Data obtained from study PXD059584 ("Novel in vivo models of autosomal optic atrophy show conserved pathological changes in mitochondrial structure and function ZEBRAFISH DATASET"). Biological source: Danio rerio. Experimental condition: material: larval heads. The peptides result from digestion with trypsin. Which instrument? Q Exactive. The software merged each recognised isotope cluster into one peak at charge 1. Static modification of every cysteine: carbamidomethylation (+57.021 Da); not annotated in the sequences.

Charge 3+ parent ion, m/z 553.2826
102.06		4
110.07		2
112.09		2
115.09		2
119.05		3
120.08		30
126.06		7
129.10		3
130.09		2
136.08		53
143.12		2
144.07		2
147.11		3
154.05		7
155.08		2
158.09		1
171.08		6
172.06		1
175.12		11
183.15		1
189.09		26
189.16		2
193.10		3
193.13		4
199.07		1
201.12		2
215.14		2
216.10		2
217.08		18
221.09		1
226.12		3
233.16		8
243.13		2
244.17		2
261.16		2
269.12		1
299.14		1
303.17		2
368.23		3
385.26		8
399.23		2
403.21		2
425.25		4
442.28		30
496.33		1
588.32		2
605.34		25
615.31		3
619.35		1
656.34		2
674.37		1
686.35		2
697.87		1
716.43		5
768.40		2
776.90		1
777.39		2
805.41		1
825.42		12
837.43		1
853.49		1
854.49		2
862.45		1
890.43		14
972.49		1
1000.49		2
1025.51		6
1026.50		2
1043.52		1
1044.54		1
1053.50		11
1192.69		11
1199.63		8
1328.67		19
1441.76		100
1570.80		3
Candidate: SELERAFGYYGPLR [almost certain, 99%]
Modifications: none
Chemical formula: C76H112N20O22
Calculated mass: 1656.8260 Da
Precursor error: -0.0 ppm
Bond coverage: 12 of 13
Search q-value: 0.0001
Species: Danio rerio
Measured neutral mass: 1656.826 Da
What each peak is:
  102.06 immonium E
  112.09 immonium R-NH3
  120.08 immonium F
  136.08 immonium Y
  155.08 internal-GP
  158.09 y(1)-NH3
  175.12 y(1)
  189.09 a(2)
  193.10 internal-GY-CO
  193.13 y(3)^2
  199.07 b(2)-H2O
  215.14 internal-EL-CO
  217.08 b(2)
  221.09 internal-GY
  243.13 internal-EL
  303.17 y(5)^2
  368.23 y(3)-NH3
  385.26 y(3)
  399.23 internal-LER
  425.25 y(4)-NH3
  442.28 y(4)
  588.32 y(5)-NH3
  605.34 y(5)
  615.31 b(5)
  686.35 b(6)
  768.40 y(6)
  776.90 y(13)-H2O^2
  777.39 y(13)-NH3^2
  825.42 y(7)
  890.43 b(8)
  972.49 y(8)
  1025.51 a(9)
  1026.50 y(9)-NH3
  1043.52 y(9)
  1053.50 b(9)
  1199.63 y(10)
  1328.67 y(11)
  1441.76 y(12)
  1570.80 y(13)